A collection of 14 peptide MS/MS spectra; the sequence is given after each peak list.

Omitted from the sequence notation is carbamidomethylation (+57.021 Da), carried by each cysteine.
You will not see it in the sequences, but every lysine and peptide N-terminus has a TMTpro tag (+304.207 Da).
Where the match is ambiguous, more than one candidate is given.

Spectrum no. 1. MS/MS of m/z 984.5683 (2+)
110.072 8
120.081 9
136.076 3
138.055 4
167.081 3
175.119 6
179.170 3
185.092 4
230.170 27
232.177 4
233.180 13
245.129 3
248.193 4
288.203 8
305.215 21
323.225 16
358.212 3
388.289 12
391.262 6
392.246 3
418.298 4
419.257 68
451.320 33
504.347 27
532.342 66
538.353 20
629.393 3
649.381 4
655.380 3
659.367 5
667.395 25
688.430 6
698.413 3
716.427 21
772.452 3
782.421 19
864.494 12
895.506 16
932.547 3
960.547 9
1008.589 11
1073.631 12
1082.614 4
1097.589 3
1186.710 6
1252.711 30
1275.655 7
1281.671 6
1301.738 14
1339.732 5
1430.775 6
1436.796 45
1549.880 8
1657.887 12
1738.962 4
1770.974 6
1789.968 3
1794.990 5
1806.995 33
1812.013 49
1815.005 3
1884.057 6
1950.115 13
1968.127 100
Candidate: NLPSPFLLDESK 99%
Cleavages seen: 10 of 11
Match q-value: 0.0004
Protein's organism: Python bivittatus
Ion assignments:
mz,ion
120.08,imm F
167.08,int PS-18
185.09,int PS
245.13,int PF
305.22,cleaved tag
358.21,int PFL
391.26,a1
419.26,b1
451.32,y1
504.35,a2
532.34,b2
538.35,y2
629.39,b3
649.38,y3-18
655.38,int PSPFLL
667.40,y3
688.43,a4
698.41,b4-18
716.43,b4
782.42,y4
895.51,y5
932.55,a6
960.55,b6
1008.59,y6
1073.63,b7
1186.71,b8
1252.71,y8
1301.74,b9
1339.73,y9
1430.78,b10
1436.80,y10
1549.88,y11
1968.13,parent

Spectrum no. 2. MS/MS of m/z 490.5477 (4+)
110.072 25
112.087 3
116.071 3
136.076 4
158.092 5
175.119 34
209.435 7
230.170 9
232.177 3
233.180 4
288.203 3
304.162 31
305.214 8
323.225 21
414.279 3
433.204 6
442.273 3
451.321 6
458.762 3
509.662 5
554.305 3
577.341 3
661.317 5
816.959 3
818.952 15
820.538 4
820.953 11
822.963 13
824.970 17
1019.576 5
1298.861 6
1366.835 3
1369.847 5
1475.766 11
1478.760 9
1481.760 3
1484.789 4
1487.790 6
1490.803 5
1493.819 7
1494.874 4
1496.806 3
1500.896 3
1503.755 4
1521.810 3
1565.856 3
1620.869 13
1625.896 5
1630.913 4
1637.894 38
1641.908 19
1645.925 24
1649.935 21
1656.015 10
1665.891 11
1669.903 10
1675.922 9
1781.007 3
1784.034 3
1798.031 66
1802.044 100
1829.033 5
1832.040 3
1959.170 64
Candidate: KKEVEEER 90%
Cleavages seen: 4 of 7
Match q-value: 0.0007
Protein's organism: Python bivittatus
Ion assignments:
mz,ion
112.09,imm R-17
158.09,y1-17
175.12,y1
304.16,y2
305.21,cleaved tag
433.20,y3
509.66,b5(3+)
661.32,y5
1298.86,b3
1656.02,b6
1959.17,parent

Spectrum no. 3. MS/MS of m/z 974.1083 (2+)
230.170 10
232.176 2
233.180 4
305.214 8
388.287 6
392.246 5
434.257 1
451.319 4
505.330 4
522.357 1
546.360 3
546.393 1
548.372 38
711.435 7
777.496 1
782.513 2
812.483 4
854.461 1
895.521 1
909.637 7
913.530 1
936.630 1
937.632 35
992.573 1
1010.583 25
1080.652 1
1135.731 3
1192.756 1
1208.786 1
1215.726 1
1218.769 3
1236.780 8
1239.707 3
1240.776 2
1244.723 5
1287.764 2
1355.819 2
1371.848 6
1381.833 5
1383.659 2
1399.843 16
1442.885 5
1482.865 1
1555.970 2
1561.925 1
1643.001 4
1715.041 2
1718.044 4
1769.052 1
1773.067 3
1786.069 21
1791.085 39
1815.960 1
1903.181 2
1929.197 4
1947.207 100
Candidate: SLKPTTYPK 99%
Cleavages seen: 8 of 8
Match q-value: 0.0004
Protein's organism: Python bivittatus
Ion assignments:
mz,ion
305.21,cleaved tag
392.25,b1
451.32,y1
505.33,b2
546.39,int LK
548.37,y2
711.44,y3
812.48,y4
895.52,y5-18
909.64,a3
913.53,y5
937.63,b3
992.57,y6-18
1010.58,y6
1135.73,b5
1208.79,a6
1218.77,b6-18
1236.78,b6
1371.85,a7
1381.83,b7-18
1399.84,b7
1442.89,y7
1555.97,y8
1947.21,parent

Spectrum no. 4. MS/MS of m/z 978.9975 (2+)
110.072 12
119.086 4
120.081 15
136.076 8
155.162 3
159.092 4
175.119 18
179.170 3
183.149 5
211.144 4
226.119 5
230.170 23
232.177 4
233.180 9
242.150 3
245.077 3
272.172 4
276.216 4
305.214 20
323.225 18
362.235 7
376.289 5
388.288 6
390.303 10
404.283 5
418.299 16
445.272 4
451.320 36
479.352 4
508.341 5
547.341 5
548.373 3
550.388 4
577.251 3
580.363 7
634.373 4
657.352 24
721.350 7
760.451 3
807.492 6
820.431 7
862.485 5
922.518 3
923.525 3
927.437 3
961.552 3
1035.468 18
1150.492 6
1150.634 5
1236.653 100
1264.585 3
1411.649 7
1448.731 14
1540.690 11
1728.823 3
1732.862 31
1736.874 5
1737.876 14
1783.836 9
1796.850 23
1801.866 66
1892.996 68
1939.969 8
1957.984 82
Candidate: IEFLDEVMVGACNR 90%
Cleavages seen: 7 of 13
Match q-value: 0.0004
Protein's organism: Python bivittatus
Ion assignments:
mz,ion
120.08,imm F
175.12,y1
305.21,cleaved tag
390.30,a1
418.30,b1
547.34,b2
577.25,y5
807.49,b4
922.52,b5
1035.47,y9
1150.49,y10
1150.63,b7

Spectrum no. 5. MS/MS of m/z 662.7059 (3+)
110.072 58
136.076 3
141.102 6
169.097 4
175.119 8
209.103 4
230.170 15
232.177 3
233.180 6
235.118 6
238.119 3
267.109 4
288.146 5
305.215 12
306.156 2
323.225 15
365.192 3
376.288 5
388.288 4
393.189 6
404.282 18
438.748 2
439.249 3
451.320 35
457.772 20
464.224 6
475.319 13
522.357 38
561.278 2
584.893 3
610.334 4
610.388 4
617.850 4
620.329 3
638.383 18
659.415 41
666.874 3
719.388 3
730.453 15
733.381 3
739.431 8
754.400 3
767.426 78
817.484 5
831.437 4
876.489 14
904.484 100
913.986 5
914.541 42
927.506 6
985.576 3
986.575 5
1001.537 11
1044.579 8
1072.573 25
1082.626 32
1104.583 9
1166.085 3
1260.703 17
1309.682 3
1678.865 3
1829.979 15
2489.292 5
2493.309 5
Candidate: VAYEHPAPSAHAK 99%
Cleavages seen: 12 of 12
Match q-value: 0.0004
Protein's organism: Python bivittatus
Ion assignments:
mz,ion
110.07,imm H
136.08,imm Y
141.10,int PA-28
169.10,int PA
209.10,int AH
235.12,int HP
267.11,int EH
305.22,cleaved tag
306.16,int HPA
376.29,a1
393.19,int PSAH
404.28,b1
451.32,y1
457.77,y6(2+)
464.22,int PSAHA
475.32,b2
522.36,y2
561.28,int PAPSAH
610.39,a3
638.38,b3
659.42,y3
730.45,y4
739.43,a4
767.43,b4
817.48,y5
876.49,a5
904.48,b5
914.54,y6
985.58,y7
1001.54,b6
1044.58,a7
1072.57,b7
1082.63,y8
1309.68,b10-18

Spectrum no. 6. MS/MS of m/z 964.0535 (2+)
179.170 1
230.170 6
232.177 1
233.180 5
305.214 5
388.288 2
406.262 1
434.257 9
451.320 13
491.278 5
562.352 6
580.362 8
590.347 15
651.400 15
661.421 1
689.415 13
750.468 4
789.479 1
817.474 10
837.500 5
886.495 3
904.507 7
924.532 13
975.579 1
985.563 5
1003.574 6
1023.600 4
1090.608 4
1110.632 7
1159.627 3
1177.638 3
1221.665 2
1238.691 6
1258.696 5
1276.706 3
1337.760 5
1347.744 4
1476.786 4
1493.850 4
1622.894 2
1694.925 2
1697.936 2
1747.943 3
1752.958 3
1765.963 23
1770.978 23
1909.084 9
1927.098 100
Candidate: EGVVQSVSSVAEK 99%
Cleavages seen: 12 of 12
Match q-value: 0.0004
Protein's organism: Python bivittatus
Ion assignments:
mz,ion
305.21,cleaved tag
406.26,a1
434.26,b1
451.32,y1
491.28,b2
562.35,a3
580.36,y2
590.35,b3
651.40,y3
661.42,a4
689.42,b4
750.47,y4
789.48,a5
817.47,b5
837.50,y5
886.50,b6-18
904.51,b6
924.53,y6
975.58,a7
985.56,b7-18
1003.57,b7
1023.60,y7
1090.61,b8
1110.63,y8
1159.63,b9-18
1177.64,b9
1221.67,y9-17
1238.69,y9
1258.70,b10-18
1276.71,b10
1337.76,y10
1347.74,b11
1476.79,b12
1493.85,y12
1927.10,parent

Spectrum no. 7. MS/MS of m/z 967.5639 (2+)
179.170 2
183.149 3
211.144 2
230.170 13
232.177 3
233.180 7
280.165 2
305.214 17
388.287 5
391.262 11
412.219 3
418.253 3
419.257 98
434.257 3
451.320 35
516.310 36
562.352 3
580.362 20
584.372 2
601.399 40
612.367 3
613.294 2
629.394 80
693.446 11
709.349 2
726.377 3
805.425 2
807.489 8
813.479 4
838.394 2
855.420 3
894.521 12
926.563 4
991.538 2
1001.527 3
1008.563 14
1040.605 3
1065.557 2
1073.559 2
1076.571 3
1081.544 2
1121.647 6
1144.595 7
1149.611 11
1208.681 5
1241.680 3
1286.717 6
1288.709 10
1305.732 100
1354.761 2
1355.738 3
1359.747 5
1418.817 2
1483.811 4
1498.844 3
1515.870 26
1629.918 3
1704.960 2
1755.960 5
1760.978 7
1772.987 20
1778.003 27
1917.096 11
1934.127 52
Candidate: NPIPSLNSNLEK 99%
Cleavages seen: 11 of 11
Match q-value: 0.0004
Protein's organism: Python bivittatus
Ion assignments:
mz,ion
183.15,int PI-28
211.14,int PI
305.21,cleaved tag
391.26,a1
412.22,int PSLN
419.26,b1
451.32,y1
516.31,b2
562.35,y2-18
580.36,y2
601.40,a3
612.37,b3-17
613.29,int PSLNSN
629.39,b3
693.45,y3
807.49,y4
813.48,b5
894.52,y5
926.56,b6
991.54,y6-17
1008.56,y6
1040.61,b7
1121.65,y7
1208.68,y8
1241.68,b9
1288.71,y9-17
1305.73,y9
1354.76,b10
1418.82,y10
1483.81,b11
1498.84,y11-17
1515.87,y11
1934.13,parent

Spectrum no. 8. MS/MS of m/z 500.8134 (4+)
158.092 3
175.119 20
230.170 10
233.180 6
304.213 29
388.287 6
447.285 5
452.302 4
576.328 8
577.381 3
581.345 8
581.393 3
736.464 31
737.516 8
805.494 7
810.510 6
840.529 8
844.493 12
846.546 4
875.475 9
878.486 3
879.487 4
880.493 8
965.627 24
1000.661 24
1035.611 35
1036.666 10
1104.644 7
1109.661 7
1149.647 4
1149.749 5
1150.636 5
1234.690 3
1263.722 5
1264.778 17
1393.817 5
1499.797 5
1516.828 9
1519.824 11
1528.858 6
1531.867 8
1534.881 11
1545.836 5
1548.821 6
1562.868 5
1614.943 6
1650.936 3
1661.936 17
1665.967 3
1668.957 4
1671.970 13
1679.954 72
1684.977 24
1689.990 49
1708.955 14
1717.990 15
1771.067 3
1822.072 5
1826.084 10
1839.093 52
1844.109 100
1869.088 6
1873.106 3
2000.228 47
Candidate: KIDALDEKR 99%
Cleavages seen: 8 of 8
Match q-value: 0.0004
Protein's organism: Python bivittatus
Ion assignments:
mz,ion
158.09,y1-17
175.12,y1
304.21,y2(2+)
736.46,y3
737.52,b1
965.63,b3
1035.61,y6
1036.67,b4
1149.75,b5
1150.64,y7
1263.72,y8
1264.78,b6
1393.82,b7
2000.23,parent

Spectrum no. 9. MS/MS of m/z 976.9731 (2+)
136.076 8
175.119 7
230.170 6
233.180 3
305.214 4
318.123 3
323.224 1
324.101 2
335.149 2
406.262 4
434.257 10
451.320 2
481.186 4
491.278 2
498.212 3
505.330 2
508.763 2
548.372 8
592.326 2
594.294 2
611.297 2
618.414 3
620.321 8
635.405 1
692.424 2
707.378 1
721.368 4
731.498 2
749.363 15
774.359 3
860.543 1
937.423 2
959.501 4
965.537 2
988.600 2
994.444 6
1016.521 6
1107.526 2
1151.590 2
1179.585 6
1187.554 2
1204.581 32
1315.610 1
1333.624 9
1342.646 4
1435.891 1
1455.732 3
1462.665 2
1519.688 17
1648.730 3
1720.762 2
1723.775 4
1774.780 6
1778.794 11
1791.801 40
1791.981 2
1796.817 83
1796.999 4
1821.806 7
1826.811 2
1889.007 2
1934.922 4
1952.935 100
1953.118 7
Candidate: EGEEPLGYYIYCR 99%
Cleavages seen: 12 of 12
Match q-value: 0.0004
Protein's organism: Python bivittatus
Ion assignments:
mz,ion
136.08,imm Y
175.12,y1
305.21,cleaved tag
318.12,y2-17
335.15,y2
406.26,a1
434.26,b1
481.19,y3-17
491.28,b2
498.21,y3
592.33,a3
594.29,int PLGYY
611.30,y4
620.32,b3
707.38,int PLGYYI
721.37,a4
749.36,b4
774.36,y5
937.42,y6
959.50,b6
994.44,y7
1016.52,b7
1107.53,y8
1151.59,a8
1179.59,b8
1187.55,y9-17
1204.58,y9
1315.61,y10-18
1333.62,y10
1342.65,b9
1455.73,b10
1462.67,y11
1519.69,y12
1952.94,parent

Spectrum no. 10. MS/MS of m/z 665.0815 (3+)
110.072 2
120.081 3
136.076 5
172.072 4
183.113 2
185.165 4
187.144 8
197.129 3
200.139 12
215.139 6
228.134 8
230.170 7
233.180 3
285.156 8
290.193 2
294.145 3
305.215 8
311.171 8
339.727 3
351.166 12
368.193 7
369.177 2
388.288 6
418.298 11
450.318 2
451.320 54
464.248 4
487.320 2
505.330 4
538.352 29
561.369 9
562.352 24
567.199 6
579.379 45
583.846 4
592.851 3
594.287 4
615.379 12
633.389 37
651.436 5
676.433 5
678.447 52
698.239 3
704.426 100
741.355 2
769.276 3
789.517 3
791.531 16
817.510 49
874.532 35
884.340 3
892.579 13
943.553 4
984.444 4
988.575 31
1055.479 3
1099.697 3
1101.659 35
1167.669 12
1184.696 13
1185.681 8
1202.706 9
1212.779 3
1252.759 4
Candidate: LSQALGNLTIVQK 99%
Cleavages seen: 12 of 12
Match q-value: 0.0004
Protein's organism: Python bivittatus
Ion assignments:
mz,ion
172.07,int GN
187.14,int LT-28
197.13,int LT-18
200.14,int NL-28
215.14,int LT
228.13,int NL
285.16,int LGN
290.19,y2(2+)
305.22,cleaved tag
339.73,y3(2+)
418.30,b1
451.32,y1
487.32,b2-18
505.33,b2
561.37,y2-18
562.35,y2-17
579.38,y2
615.38,b3-18
633.39,b3
676.43,a4
678.45,y3
704.43,b4
789.52,a5
791.53,y4
817.51,b5
874.53,b6
892.58,y5
988.58,b7
1101.66,b8
1184.70,b9-18
1185.68,b9-17
1202.71,b9

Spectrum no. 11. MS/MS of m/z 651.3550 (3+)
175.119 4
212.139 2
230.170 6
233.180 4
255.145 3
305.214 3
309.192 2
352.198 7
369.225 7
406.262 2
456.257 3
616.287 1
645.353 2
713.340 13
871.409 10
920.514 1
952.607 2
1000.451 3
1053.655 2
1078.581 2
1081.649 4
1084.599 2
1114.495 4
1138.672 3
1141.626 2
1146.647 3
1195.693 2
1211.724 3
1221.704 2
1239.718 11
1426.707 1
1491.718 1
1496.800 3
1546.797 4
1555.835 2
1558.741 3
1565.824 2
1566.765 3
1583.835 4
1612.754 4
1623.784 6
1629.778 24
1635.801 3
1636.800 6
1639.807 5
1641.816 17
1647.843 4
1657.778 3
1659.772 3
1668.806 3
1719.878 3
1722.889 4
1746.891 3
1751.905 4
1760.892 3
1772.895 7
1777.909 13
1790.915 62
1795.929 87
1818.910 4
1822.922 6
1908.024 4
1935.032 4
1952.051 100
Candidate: TKNEGTPCSPPR 99%
Cleavages seen: 10 of 11
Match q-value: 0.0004
Protein's organism: Python bivittatus
Ion assignments:
mz,ion
175.12,y1
255.15,y2-17
305.21,cleaved tag
352.20,y3-17
369.23,y3
406.26,b1
456.26,y4
616.29,y5
645.35,parent-18(3+)
713.34,y6
871.41,y8
952.61,b3
1000.45,y9
1053.66,a4
1081.65,b4
1114.50,y10
1138.67,b5
1211.72,a6
1221.70,b6-18
1239.72,b6
1496.80,b8
1546.80,y11
1555.84,a9
1565.82,b9-18
1583.84,b9
1952.05,parent

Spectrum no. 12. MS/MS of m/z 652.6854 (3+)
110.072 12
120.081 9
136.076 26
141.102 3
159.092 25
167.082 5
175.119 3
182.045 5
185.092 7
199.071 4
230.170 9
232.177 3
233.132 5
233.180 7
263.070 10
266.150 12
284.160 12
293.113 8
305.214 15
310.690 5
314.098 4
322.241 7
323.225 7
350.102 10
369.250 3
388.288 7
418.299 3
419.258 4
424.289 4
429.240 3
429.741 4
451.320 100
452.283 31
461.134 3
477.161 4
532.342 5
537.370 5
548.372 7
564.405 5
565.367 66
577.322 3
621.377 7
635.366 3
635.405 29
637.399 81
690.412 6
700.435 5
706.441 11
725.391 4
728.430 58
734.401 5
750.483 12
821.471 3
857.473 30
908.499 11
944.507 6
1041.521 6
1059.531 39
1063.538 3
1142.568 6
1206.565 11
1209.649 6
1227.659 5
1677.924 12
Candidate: FIYESDM[Oxidation]LWK 99%
Cleavages seen: 9 of 9
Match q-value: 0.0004
Protein's organism: Python bivittatus
Ion assignments:
mz,ion
120.08,imm F
136.08,imm Y
159.09,imm W
263.07,int DM[Oxidation]
293.11,int YE
305.21,cleaved tag
310.69,y2-17(2+)
350.10,int SDM[Oxidation]
424.29,a1
451.32,y1
452.28,b1
537.37,a2
565.37,b2
637.40,y2
700.44,a3
728.43,b3
750.48,y3
857.47,b4
944.51,b5
1041.52,b6-18
1059.53,b6
1142.57,b7-64
1206.57,b7

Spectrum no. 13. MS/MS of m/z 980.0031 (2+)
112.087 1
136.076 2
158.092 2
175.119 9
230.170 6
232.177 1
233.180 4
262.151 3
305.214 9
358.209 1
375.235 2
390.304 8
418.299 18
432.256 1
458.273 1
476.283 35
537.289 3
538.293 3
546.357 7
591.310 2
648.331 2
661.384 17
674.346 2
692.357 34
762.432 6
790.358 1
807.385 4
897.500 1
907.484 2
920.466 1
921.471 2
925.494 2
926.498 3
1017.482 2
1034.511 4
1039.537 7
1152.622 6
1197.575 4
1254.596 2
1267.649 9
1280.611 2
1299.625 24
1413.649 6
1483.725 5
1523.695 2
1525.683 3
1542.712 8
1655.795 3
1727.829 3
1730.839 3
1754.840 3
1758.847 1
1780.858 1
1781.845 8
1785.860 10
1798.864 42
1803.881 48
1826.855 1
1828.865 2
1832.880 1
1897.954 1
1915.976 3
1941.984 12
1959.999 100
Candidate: LQDTYNLDTDTISR 99%
Cleavages seen: 13 of 13
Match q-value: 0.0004
Protein's organism: Python bivittatus
Ion assignments:
mz,ion
112.09,imm R-17
136.08,imm Y
158.09,y1-17
175.12,y1
262.15,y2
305.21,cleaved tag
358.21,y3-17
375.24,y3
390.30,a1
418.30,b1
458.27,y4-18
476.28,y4
546.36,b2
591.31,y5
661.38,b3
674.35,y6-18
692.36,y6
762.43,b4
790.36,y7-17
807.39,y7
897.50,a5
907.48,b5-18
920.47,y8
925.49,b5
926.50,b5+i
1017.48,y9-17
1034.51,y9
1039.54,b6
1152.62,b7
1197.58,y10
1267.65,b8
1280.61,y11-18
1413.65,y12
1483.73,b10
1523.70,y13-18

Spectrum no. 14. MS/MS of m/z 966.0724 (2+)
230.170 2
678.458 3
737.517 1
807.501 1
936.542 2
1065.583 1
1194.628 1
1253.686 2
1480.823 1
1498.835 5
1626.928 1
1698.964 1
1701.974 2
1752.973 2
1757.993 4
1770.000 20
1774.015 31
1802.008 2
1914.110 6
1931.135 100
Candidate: KEEEEARK 90%
Cleavages seen: 6 of 7
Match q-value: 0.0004
Protein's organism: Python bivittatus
Ion assignments:
mz,ion
678.46,y3
737.52,b1
807.50,y4
936.54,y5
1065.58,y6
1194.63,y7
1253.69,b5
1480.82,b7
1931.14,parent

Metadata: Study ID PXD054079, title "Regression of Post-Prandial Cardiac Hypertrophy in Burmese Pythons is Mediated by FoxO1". The material is from Python bivittatus. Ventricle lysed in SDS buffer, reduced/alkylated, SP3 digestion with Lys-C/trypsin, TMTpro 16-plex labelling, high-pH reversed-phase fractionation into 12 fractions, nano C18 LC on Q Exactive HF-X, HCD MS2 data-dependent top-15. Protein cleavage by trypsin. Recorded on Q Exactive HF-X. Fragments with a clear isotope pattern were recalculated as singly charged ions.